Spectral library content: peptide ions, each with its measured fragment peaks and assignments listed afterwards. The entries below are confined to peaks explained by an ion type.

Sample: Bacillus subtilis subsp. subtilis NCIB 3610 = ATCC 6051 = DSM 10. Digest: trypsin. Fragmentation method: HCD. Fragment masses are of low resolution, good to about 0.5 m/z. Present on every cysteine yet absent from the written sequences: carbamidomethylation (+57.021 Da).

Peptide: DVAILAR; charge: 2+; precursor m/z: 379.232
215.16 47 b2
229.13 9 y2-NH3
246.10 9 y2
272.18 55 y5++
286.21 9 b3
342.22 9 y3-NH3
359.17 24 y3
472.27 24 y4
473.13 4 y4 M+1
543.32 100 y5
544.35 12 y5 M+1
How sure: fairly confident

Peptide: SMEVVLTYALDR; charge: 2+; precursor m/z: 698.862
219.04 60 b2
272.12 10 y2-H2O
330.10 11 b3-H2O
348.16 77 b3
403.18 15 y3
429.16 16 b4-H2O
447.18 51 b4
518.17 11 a5
546.18 23 b5
637.32 47 y5
738.47 92 y6
851.35 100 y7
852.39 23 y7 M+1
950.42 92 y8
951.48 29 y8 M+1
1049.59 34 y9
1050.78 12 y9 M+1
1178.61 26 y10
1179.51 10 y10 M+1
How sure: confident

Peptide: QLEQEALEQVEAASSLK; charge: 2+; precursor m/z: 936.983
214.16 100 a2
224.14 35 b2-H2O
242.12 67 b2
260.23 24 y2
329.21 34 y3-H2O
347.23 26 y3
353.14 47 b3-H2O
354.16 53 b3-NH3
371.14 91 b3
372.11 31 b3 M+1
434.24 70 y4
435.20 22 y4 M+1
481.13 24 b4-H2O
482.16 49 b4-NH3
483.22 16 b4-NH3 M+1
499.16 17 b4
505.20 46 y5
506.24 19 y5 M+1
576.16 60 y6
610.23 24 b5-H2O
611.23 66 b5-NH3
612.22 34 b5-NH3 M+1
628.24 18 b5
682.20 46 b6-NH3
683.21 26 b6-NH3 M+1
699.22 17 b6
705.33 62 y7
795.29 13 b7-NH3
804.35 38 y8
932.38 40 y9
1061.48 55 y10
1174.56 46 y11
How sure: confident

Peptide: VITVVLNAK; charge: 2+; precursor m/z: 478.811
201.12 22 y2-NH3
213.17 36 b2
218.12 8 y2
296.22 11 b3-H2O
314.19 10 b3
332.16 23 y3
395.31 6 b4-H2O
413.22 6 b4
420.49 10 y8-H2O++
427.25 4 y4-H2O
445.26 26 y4
446.21 4 y4 M+1
469.90 11 precursor-H2O++
527.36 7 y5-NH3
544.25 42 y5
545.31 8 y5 M+1
643.31 19 y6
644.36 6 y6 M+1
744.39 100 y7
745.34 32 y7 M+1
857.57 7 y8
How sure: confident